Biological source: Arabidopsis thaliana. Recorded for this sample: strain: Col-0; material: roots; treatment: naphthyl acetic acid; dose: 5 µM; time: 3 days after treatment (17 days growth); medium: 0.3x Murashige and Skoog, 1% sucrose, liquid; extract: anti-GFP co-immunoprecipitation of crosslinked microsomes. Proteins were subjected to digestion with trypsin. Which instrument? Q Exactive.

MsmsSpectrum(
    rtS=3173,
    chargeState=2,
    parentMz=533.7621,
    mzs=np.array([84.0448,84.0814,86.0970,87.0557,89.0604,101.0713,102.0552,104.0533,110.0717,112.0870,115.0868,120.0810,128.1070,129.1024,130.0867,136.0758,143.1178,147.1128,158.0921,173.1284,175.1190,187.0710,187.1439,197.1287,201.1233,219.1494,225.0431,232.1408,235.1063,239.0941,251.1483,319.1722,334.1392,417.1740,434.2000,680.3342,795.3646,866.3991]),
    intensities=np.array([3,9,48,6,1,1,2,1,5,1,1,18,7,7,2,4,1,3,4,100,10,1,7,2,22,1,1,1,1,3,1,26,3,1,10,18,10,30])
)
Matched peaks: 175.1190 is y1 +R, 232.1408 is y2 +G, 319.1722 is y3 +S, 434.2000 is y4 +D, 680.3342 is y6 +FV, 795.3646 is y7 +D, 866.3991 is y8 +A, 201.1233 is b2 +SI, 158.0921 is y1-NH3, 417.1740 is y4-NH3, 173.1284 is a2, 187.0710 is internal AD, 334.1392 is internal ADF, 86.0970 is imm(L/I), 112.0870 is imm(R-NH3), 120.0810 is imm(F)
Best match: SIADFVDSGR - 99%
Modifications: none | Precursor error: +0.5 ppm | Explained intensity: 81% | Cleavages seen: 7 of 9 | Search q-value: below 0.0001 | Precursor neutral mass: 1065.510 Da | Stretches of unproven order: S1-I2, F5-V6